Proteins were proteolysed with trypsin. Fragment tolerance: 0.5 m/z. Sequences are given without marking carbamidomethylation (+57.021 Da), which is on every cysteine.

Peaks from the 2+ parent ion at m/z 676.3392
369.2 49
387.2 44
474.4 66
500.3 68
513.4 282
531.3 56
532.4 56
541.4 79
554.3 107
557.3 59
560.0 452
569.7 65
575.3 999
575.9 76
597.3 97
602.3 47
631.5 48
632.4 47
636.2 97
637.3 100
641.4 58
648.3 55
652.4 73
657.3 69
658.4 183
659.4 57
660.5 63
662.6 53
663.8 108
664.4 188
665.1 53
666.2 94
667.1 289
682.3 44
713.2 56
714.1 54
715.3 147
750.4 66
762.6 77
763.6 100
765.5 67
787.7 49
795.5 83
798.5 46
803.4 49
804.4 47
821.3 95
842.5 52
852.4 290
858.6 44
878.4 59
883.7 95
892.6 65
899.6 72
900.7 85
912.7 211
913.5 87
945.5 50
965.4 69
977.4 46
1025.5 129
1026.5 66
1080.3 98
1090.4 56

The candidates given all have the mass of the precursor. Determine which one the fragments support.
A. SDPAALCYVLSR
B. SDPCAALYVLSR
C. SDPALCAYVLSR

(B)
The b and y ion matches total 8 for A, 13 for B and 8 for C.

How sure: 0.99
Peak identities:
474.4 y4
531.3 b5
575.3 y10++
602.3 b6
637.3 y5
667.1 prec-H2O++
715.3 b7
750.4 y6
803.4 y7-H2O
821.3 y7
878.4 b8
892.6 y8
977.4 b9
1090.4 b10